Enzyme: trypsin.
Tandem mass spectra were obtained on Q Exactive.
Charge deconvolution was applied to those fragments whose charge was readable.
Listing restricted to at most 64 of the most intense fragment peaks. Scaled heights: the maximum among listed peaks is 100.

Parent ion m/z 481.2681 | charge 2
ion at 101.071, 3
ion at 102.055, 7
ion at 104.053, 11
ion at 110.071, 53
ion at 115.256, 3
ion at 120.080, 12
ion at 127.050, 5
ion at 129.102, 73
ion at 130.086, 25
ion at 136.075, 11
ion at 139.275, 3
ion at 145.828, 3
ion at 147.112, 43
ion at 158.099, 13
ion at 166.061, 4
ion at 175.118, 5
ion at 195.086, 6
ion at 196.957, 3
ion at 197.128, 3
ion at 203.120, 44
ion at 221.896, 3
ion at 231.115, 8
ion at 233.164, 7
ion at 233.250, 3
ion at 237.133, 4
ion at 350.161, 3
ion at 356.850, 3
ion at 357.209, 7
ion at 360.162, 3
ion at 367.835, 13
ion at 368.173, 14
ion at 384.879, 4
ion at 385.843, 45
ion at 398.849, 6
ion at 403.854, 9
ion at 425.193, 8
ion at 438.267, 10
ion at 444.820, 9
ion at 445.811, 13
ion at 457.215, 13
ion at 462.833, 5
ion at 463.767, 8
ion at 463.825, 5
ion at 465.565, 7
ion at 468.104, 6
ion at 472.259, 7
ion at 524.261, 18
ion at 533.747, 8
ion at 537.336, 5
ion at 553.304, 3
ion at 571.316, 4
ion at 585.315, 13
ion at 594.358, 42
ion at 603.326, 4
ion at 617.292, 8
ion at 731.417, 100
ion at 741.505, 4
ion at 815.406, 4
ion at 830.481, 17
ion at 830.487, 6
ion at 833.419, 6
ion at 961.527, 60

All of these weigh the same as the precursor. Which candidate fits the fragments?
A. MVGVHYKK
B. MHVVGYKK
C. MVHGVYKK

Answer: C, MVHGVYKK.

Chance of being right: 99%
Peak assignments: y1 147.112 | y3 438.267 | y4 537.336 | y5 594.358 | y6 731.417 | y7 830.487 | b2 231.115 | b3 368.173 | b4 425.193 | b5 524.261 | y1-H2O 129.102 | y1-NH3 130.086 | b3-H2O 350.161 | a2 203.120 | parent-H2O++ 472.259 | parent 961.527 | internal HG 195.086 | internal VH 237.133 | internal HGVY 457.215 | imm M 104.053 | imm H 110.071 | imm Y 136.075